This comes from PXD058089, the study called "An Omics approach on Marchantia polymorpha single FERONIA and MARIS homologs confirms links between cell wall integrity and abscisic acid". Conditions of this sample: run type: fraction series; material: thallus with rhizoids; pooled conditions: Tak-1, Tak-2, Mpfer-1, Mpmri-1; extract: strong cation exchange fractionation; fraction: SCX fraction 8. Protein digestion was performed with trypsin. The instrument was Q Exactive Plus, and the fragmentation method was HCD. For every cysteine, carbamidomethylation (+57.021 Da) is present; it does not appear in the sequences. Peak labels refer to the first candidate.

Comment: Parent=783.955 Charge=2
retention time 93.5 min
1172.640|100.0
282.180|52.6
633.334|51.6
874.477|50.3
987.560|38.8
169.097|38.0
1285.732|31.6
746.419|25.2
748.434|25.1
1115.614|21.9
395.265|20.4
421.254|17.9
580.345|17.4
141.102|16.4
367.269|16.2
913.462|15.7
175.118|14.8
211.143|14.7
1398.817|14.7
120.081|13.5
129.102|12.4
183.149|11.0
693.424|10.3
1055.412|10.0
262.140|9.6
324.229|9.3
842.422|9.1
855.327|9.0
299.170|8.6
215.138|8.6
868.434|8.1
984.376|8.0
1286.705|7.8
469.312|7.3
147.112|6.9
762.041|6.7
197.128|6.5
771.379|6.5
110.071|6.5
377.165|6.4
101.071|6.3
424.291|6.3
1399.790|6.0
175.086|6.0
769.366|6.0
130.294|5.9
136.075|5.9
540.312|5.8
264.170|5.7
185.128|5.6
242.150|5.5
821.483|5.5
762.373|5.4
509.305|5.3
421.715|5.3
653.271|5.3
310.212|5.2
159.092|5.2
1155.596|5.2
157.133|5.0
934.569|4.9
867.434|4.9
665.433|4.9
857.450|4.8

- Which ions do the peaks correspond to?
  1172.640 is y10; 282.180 is b3; 633.334 is y5; 874.477 is y7; 987.560 is y8; 169.097 is b2; 1285.732 is y11; 746.419 is y6; 748.434 is y13²⁺; 1115.614 is y9; 395.265 is b4; 421.254 is y3; 580.345 is b6; 141.102 is a2; 367.269 is a4; 175.118 is y1; 211.143 is int PL; 1398.817 is y12; 120.081 is immonium F; 183.149 is int PL-CO; 693.424 is b7; 324.229 is int PLL; 299.170 is int LGQ; 101.071 is immonium Q; 264.170 is b3-H2O; 242.150 is int QI; 821.483 is b8; 509.305 is int PLLGQ; 934.569 is b9; 665.433 is a7; 857.450 is y7-NH3

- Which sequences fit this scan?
  APLLGQIQLPDFVR (99%)

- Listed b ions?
  b2, b3, b4, b6, b7, b8 and b9.

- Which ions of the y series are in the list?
  y1, y3, y5, y6, y7, y8, y9, y10, y11, y12 and y13.

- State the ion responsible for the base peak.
  The peak at m/z 1172.640 is assigned to y10, which represents the last 10 residues (GQIQLPDFVR), charge 1+.

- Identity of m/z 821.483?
  The annotation at m/z 821.483 is b8, which stands for the first 8 residues (APLLGQIQ), charge 1+.